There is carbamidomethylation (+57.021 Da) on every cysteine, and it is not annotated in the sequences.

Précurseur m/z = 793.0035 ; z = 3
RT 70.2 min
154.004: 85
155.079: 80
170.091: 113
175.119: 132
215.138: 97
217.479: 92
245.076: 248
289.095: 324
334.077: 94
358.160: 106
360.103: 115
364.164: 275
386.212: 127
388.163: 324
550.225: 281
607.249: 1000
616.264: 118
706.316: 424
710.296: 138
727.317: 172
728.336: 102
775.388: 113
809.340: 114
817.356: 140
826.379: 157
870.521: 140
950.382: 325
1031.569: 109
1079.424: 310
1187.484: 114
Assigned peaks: y3 +CGK at 364.16; y5 +GE at 550.23; y6 +G at 607.25; y7 +V at 706.32; y9 +DE at 950.38; y10 +E at 1079.42; b2 +(carb)-NM at 289.10; b3 +V at 388.16; b7 at 727.32; b8 +V at 826.38; y8-H2O at 817.36; b7-NH3 at 710.30; DE internal at 245.08; DEL internal at 358.16; DDE internal at 360.10
Interpretation: (carb)-NMVGPGQVDDELEDEVGGECGK
Assignment confidence: possible, 40%
Could also be: another sequence or form (possible, 60%)

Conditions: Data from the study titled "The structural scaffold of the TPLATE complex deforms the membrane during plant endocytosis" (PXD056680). Sample species: Arabidopsis thaliana. Purified TPLATE complex crosslinked with DSSO in solution, reduced, alkylated, Trypsin/LysC digested; nanoLC on 50 cm μPAC C18 column, Orbitrap Fusion Lumos data-dependent acquisition with stepped HCD. The protease used was trypsin.